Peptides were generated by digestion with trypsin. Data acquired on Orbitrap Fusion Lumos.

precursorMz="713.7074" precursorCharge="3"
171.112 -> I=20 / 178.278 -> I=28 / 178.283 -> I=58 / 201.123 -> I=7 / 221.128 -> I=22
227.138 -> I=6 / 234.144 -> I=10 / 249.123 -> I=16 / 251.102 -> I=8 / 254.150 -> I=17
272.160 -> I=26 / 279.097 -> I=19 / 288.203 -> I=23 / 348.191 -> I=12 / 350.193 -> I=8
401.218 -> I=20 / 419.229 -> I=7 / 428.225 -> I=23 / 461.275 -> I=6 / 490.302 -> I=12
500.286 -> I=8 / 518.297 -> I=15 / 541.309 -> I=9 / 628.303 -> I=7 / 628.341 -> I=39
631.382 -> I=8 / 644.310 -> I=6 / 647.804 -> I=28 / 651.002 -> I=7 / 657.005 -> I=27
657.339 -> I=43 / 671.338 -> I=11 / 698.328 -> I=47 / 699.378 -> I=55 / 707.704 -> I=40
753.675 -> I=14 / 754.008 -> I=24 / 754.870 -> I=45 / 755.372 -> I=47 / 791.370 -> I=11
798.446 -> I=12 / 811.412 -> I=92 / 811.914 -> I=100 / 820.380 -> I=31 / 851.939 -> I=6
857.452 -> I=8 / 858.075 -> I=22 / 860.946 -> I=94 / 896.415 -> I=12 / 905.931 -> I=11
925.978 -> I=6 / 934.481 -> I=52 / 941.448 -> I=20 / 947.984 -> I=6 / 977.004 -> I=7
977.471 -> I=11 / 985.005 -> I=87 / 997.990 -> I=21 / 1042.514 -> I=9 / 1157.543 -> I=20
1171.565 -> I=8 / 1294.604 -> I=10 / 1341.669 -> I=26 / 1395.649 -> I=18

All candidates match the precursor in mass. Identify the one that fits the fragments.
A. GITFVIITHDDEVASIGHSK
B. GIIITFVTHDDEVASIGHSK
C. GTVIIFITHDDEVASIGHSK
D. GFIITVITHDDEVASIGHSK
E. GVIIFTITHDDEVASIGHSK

A, GITFVIITHDDEVASIGHSK. Matches among the b and y ions: 25 for A, 17 for B, 17 for C, 17 for D and 17 for E.

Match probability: 99%
Marked peaks:
234.144: y2
428.225: y4
541.309: y5
628.341: y6
699.378: y7
350.193: y7++
798.446: y8
1042.514: y10
1157.543: y11
1294.604: y12
647.804: y12++
1395.649: y13
698.328: y13++
754.870: y14++
811.412: y15++
860.946: y16++
934.481: y17++
985.005: y18++
657.005: y18+++
171.112: b2
272.160: b3
419.229: b4
518.297: b5
631.382: b6
1341.669: b12
671.338: b12++
851.939: y16-H2O++
254.150: b3-H2O
401.218: b4-H2O
500.286: b5-H2O
490.302: a5
707.704: prec-H2O+++
201.123: int SI
221.128: int TF-CO
249.123: int TF
348.191: int TFV
461.275: int ITFV
657.339: y18+++ 13C
755.372: y14++ 13C
811.914: y15++ 13C